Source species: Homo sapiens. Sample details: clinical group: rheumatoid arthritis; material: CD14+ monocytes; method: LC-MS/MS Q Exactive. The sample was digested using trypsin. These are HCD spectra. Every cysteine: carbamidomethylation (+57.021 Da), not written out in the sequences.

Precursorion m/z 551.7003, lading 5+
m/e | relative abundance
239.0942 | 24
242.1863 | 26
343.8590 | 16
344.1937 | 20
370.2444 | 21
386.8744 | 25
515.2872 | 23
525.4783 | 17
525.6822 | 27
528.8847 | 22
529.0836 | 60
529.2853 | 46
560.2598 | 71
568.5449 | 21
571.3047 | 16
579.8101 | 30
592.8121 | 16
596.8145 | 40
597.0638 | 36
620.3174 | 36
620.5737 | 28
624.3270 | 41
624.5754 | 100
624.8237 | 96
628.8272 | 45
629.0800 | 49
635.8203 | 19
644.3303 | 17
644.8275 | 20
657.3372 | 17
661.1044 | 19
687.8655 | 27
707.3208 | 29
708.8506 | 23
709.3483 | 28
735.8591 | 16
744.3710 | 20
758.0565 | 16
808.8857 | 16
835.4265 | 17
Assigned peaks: 242.1863 b2, 343.8590 y9+++, 344.1937 y9+++ isotope, 370.2444 b3, 386.8744 y10+++, 515.2872 y9++, 528.8847 y22^5, 529.0836 y22^5 isotope, 529.2853 y22^5 2nd isotope, 579.8101 y10++, 635.8203 y11-NH3++, 644.3303 y11++, 644.8275 y11++ isotope, 657.3372 y6-NH3, 708.8506 y12++, 709.3483 y12++ isotope, 735.8591 y13-NH3++, 744.3710 y13++, 808.8857 y14++
Best match: LKQLKRQLEEAEEEAQRANASRR selected as M+1 90%
Chemical formula: C113H197N41O39; Monoisotopic mass: 2752.4692 Da; Matched intensity: 38%; Source protein: Myosin-9 (MYH9, P35579); Residues: 1872-1894; Organism: Homo sapiens